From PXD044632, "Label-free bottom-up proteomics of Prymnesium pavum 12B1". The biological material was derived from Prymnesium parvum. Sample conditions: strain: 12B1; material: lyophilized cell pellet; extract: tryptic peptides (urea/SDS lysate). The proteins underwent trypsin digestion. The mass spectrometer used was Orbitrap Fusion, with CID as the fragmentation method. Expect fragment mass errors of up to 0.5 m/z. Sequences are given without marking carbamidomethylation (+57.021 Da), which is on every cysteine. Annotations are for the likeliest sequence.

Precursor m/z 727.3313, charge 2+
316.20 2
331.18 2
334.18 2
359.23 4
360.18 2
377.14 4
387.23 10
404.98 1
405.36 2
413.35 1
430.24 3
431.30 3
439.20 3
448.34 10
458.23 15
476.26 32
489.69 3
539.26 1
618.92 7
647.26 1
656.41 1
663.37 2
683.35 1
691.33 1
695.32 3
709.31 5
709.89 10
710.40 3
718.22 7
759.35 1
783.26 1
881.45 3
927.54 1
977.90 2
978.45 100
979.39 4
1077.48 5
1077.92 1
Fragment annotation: 695.32 y6; 881.45 y8 +GE; 978.45 y9 +P; 489.69 y9++; 1077.48 y10 +V; 377.14 b4; 476.26 b5 +V; 759.35 b8 +PGE; 316.20 y3-NH3; 359.23 b4-H2O; 458.23 b5-H2O; 448.34 a5; 979.39 y9 M+1
Call: AASFVPGETCTGEK
Reliability: probable
Molecular formula: C61H96N16O23S; Precursor mass error: -5.1 ppm; Share of listed intensity explained: 71%; Bond coverage: 4 of 13; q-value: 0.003; From protein: Divinyl chlorophyllide a 8-vinyl-reductase, chloroplastic (AB1Y20_014194, A0AB34IFG6); Precursor neutral mass: 1452.648 Da; Order not fixed by the main ion series: A1-F4, G7-E8, T9-K14